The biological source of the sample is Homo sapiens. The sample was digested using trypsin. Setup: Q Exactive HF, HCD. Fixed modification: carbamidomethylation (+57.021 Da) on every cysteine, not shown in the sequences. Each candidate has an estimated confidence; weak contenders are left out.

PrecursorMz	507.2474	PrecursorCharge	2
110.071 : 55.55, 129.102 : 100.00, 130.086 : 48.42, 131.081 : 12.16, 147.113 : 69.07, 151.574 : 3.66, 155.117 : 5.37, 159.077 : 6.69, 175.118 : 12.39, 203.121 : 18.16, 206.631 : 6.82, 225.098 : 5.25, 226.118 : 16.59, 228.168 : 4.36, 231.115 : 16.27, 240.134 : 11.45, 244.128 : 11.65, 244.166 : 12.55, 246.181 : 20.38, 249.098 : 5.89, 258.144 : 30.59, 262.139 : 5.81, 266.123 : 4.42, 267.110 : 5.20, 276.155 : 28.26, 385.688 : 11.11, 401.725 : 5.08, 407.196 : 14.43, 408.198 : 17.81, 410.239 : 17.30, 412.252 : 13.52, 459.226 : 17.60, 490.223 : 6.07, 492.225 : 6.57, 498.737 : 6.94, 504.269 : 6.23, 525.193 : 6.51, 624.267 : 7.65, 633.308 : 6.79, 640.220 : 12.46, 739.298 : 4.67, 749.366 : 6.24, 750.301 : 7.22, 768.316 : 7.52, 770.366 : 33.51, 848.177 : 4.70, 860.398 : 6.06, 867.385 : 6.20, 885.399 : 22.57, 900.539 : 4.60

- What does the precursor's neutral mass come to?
  That works out to 1012.480 Da: (m/z − 1.00728) × 2.

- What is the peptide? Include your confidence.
  KN(deam)HEEEVK
Confidence in the match: 99%
Other contenders: none found

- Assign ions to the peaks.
  * 110.071 = immonium H
* 129.102 = y1-H2O+
* 130.086 = y1-NH3+
* 147.113 = y1+
* 226.118 = b2-H2O+
* 228.168 = y2-H2O+
* 244.128 = b2+
* 246.181 = y2+
* 249.098 = internal HE-H2O
* 267.110 = internal HE
* 385.688 = y6++
* 492.225 = b4-H2O+
* 498.737 = precursor-NH3++
* 504.269 = y4+
* 525.193 = internal HEEE
* 633.308 = y5+
* 750.301 = b6-H2O+
* 768.316 = b6+
* 770.366 = y6+
* 867.385 = b7+
* 885.399 = y7+

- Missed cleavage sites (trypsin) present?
  The enzyme failed to cut after K1, giving a count of 1.

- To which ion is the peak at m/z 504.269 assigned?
  The peak at m/z 504.269 is the ion y4+, which here means the last 4 residues (EEVK), charge 1+.

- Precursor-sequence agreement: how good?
  Computed m/z 507.2485, giving -2.3 ppm error.

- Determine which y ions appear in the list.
  y1, y2, y4, y5, y6 and y7.